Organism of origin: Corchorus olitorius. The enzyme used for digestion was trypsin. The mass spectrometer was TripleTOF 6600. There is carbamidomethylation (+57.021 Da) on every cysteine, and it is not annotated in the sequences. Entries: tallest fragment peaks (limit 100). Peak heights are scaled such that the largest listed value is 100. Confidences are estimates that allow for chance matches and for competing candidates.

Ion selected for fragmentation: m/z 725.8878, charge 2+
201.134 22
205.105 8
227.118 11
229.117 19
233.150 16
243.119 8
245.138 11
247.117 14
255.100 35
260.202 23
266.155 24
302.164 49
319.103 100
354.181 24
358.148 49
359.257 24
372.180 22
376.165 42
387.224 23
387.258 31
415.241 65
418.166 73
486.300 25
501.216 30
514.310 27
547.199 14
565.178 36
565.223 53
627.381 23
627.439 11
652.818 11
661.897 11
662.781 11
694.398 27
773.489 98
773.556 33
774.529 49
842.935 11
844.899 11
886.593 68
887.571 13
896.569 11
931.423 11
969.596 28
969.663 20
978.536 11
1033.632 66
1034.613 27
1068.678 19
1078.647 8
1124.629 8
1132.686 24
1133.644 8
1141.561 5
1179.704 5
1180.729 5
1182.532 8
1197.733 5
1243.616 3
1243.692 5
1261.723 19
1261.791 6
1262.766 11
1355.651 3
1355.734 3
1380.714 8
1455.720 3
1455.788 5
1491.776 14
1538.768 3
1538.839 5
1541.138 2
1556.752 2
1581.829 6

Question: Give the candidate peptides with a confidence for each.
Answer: [Acetyl]-M[Oxidation]EVM[Oxidation]LPGFIVLK, probability 99%

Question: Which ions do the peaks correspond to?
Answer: 255.100 = b2-64, 260.202 = y2, 319.103 = b2, 359.257 = y3, 387.258 = y7^2+, 415.241 = int(LPGF), 418.166 = b3, 514.310 = int(PGFIV), 547.199 = b4-18, 565.178 = b4, 627.381 = int(PGFIVL), 773.489 = y7, 886.593 = y8, 1033.632 = y9, 1068.678 = y10-64, 1132.686 = y10, 1197.733 = y11-64, 1243.692 = y11-18, 1261.723 = y11

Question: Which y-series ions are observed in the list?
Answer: y2, y3, y7, y8, y9, y10 and y11.

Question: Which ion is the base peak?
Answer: The ion observed at m/z 319.103 is b2. It represents the first 2 residues (ME), charge 1+.